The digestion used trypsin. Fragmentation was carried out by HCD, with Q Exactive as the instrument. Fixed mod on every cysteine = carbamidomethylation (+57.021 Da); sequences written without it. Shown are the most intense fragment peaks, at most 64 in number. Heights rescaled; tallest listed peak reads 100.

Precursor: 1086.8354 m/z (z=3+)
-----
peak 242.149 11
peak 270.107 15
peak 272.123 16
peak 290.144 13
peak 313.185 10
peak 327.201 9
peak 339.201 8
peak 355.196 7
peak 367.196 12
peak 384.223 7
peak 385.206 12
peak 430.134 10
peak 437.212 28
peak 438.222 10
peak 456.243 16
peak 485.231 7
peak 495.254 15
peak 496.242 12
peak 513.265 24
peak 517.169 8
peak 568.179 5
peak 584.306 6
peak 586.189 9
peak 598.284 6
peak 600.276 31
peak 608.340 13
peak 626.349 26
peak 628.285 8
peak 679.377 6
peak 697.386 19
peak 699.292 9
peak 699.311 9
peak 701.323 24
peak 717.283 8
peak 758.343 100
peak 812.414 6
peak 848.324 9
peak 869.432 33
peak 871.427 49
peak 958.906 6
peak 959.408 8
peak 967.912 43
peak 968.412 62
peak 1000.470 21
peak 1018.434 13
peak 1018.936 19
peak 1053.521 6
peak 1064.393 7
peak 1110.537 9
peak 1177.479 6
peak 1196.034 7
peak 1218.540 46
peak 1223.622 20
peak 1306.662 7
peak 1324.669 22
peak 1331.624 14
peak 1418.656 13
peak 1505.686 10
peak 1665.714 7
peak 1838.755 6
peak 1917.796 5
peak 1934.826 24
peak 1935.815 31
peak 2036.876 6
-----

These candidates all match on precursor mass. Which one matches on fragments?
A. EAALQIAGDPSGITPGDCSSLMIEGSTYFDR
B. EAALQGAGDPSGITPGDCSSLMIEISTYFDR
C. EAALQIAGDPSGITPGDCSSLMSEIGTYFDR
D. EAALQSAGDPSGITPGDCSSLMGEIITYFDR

C - EAALQIAGDPSGITPGDCSSLMSEIGTYFDR.

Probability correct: 0.99
Peaks accounted for:
242.15,LQ internal
270.11,GDP internal
272.12,b3
290.14,y2
313.19,ALQ internal
355.20,PSGI internal
367.20,b4-18
384.22,AALQ internal
385.21,b4
437.21,y3
456.24,PSGIT internal
495.25,b5-18
496.24,b5-17
513.27,b5
517.17,PGDCS internal
600.28,y4
608.34,b6-18
626.35,b6
679.38,b7-18
697.39,b7
701.32,y5
758.34,y6
869.43,b9
871.43,y7
958.91,y17-18(2+)
959.41,y17-17(2+)
967.91,y17(2+)
968.41,y17(2+)+i
1000.47,y8
1018.43,y18(2+)
1018.94,y18(2+)+i
1053.52,b11
1110.54,b12
1218.54,y10
1223.62,b13
1306.66,b14-18
1324.67,b14
1331.62,y11
1418.66,y12
1505.69,y13
1665.71,y14
1917.80,y17-17
1934.83,y17
1935.82,y17+i